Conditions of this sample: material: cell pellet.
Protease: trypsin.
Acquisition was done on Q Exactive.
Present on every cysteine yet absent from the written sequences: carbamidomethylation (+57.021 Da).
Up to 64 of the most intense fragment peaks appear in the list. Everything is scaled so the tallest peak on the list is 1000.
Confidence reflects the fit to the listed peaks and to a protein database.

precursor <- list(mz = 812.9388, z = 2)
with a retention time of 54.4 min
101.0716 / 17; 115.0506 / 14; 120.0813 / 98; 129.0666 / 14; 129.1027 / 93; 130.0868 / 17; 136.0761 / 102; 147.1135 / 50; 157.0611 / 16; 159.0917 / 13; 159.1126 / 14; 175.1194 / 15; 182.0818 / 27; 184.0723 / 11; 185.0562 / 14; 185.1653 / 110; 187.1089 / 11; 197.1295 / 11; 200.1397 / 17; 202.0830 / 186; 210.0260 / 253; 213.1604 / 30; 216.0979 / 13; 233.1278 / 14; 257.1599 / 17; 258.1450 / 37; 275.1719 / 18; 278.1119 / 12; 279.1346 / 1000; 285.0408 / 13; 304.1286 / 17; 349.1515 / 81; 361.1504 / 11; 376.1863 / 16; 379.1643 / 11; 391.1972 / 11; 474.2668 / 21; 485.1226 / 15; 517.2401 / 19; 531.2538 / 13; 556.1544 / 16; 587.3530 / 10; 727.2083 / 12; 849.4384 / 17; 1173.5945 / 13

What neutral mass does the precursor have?
Computed: 1623.863 Da. Method: (m/z − 1.00728) × 2.

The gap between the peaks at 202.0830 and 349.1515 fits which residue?
Delta = 147.0685; match: phenylalanine (F) (residue mass 147.0684).

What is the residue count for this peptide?
14 residues.

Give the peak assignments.
147.11 -> y1; 275.17 -> y2; 474.27 -> y4; 587.35 -> y5; 202.08 -> b2; 349.15 -> b3; 129.10 -> y1-H2O; 130.09 -> y1-NH3; 257.16 -> y2-H2O; 258.15 -> y2-NH3; 184.07 -> b2-H2O; 185.06 -> b2-NH3; 531.25 -> b5-H2O; 376.19 -> internal DFI; 391.20 -> internal KDF; 101.07 -> imm(Q); 120.08 -> imm(F)

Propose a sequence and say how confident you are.
SNFLSVKDFIAQQK (99%)

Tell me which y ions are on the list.
y1, y2, y4 and y5.

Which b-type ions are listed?
b2 and b3.

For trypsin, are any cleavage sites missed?
The number of missed sites is 1: after K7.